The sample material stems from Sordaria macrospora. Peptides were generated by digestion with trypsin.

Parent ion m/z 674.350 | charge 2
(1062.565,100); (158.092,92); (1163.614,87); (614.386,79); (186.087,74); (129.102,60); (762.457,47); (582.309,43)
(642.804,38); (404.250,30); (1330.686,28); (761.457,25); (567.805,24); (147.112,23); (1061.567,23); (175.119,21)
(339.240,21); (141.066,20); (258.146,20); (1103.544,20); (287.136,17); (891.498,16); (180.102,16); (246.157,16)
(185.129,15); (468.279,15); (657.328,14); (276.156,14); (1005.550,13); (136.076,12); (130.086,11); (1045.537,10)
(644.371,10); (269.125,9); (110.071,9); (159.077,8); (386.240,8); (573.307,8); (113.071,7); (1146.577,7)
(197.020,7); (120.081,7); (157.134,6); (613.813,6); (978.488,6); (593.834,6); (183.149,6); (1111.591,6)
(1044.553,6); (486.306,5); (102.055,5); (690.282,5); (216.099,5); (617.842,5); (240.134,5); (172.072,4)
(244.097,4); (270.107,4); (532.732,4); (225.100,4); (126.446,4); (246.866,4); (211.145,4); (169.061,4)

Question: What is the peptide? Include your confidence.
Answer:
* NATGNEFPIKEK | 99%

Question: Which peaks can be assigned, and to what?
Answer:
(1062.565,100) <n/a>; (158.092,92) <a2>; (1163.614,87) <n/a>; (614.386,79) <y5>; (186.087,74) <b2>; (129.102,60) <y1-H2O>; (762.457,47) <n/a>; (582.309,43) <n/a>
(642.804,38) <n/a>; (404.250,30) <y3>; (1330.686,28) <n/a>; (761.457,25) <y6>; (567.805,24) <n/a>; (147.112,23) <y1>; (1061.567,23) <y9>; (175.119,21) <n/a>
(339.240,21) <int. PIK>; (141.066,20) <n/a>; (258.146,20) <y2-H2O>; (1103.544,20) <n/a>; (287.136,17) <b3>; (891.498,16) <n/a>; (180.102,16) <n/a>; (246.157,16) <n/a>
(185.129,15) <n/a>; (468.279,15) <int. PIKE>; (657.328,14) <n/a>; (276.156,14) <y2>; (1005.550,13) <n/a>; (136.076,12) <n/a>; (130.086,11) <y1-NH3>; (1045.537,10) <n/a>
(644.371,10) <n/a>; (269.125,9) <b3-H2O>; (110.071,9) <n/a>; (159.077,8) <n/a>; (386.240,8) <y3-H2O>; (573.307,8) <n/a>; (113.071,7) <n/a>; (1146.577,7) <n/a>
(197.020,7) <n/a>; (120.081,7) <F immonium>; (157.134,6) <n/a>; (613.813,6) <n/a>; (978.488,6) <n/a>; (593.834,6) <n/a>; (183.149,6) <n/a>; (1111.591,6) <n/a>
(1044.553,6) <n/a>; (486.306,5) <int. FPIK>; (102.055,5) <E immonium>; (690.282,5) <n/a>; (216.099,5) <n/a>; (617.842,5) <n/a>; (240.134,5) <n/a>; (172.072,4) <n/a>
(244.097,4) <n/a>; (270.107,4) <b3-NH3>; (532.732,4) <n/a>; (225.100,4) <n/a>; (126.446,4) <n/a>; (246.866,4) <n/a>; (211.145,4) <n/a>; (169.061,4) <b2-NH3>

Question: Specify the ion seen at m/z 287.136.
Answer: m/z: 287.136 | Ion: b3 | Description: the first 3 residues (NAT), charge 1+

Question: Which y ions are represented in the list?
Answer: y1, y2, y3, y5, y6 and y9.

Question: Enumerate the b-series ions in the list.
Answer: b2 and b3.

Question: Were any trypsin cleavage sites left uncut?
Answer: The peptide has 1, after K10.